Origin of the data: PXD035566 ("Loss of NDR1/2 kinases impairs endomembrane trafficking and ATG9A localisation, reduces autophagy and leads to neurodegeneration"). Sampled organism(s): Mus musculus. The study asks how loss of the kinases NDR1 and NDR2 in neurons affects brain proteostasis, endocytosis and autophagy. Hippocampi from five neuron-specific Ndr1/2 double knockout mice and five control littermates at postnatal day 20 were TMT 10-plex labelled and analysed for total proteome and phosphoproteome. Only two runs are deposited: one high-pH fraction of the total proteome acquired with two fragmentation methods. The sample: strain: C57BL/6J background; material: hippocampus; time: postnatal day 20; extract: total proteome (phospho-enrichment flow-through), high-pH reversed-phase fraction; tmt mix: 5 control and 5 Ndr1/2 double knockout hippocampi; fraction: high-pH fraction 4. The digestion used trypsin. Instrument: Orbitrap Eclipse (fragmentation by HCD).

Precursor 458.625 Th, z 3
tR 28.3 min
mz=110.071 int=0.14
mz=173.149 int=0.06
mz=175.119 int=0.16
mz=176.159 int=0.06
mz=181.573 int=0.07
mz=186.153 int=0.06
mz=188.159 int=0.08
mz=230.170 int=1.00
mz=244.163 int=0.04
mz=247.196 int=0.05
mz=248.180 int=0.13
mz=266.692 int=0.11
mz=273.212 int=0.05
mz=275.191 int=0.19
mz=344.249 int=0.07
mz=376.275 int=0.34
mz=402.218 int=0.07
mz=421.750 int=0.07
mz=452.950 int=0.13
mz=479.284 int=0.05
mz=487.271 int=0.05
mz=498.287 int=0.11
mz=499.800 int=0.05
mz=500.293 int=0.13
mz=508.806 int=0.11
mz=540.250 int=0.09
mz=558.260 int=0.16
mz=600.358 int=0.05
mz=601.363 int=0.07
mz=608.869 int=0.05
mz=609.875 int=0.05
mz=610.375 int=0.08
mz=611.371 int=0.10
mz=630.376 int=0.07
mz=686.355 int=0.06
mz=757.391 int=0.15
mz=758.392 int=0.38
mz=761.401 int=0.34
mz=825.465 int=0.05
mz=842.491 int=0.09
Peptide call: (tmt)-RELVDRK(tmt)
Est. probability: 65%
Lower-ranked matches: (tmt)-REIVDRK(tmt) (confidence 25%)
These differ only by I and L, which have the same mass.
Precursor neutral mass: 1372.853 Da
What each peak is, assuming the first: 230.170 is intact tag; 266.692 is y2²⁺; 376.275 is y1; 421.750 is b5²⁺; 452.950 is precursor-NH3³⁺; 498.287 is b2-NH3; 499.800 is b6²⁺; 611.371 is b3-NH3; 630.376 is y3-NH3; 825.465 is b5-NH3; 842.491 is b5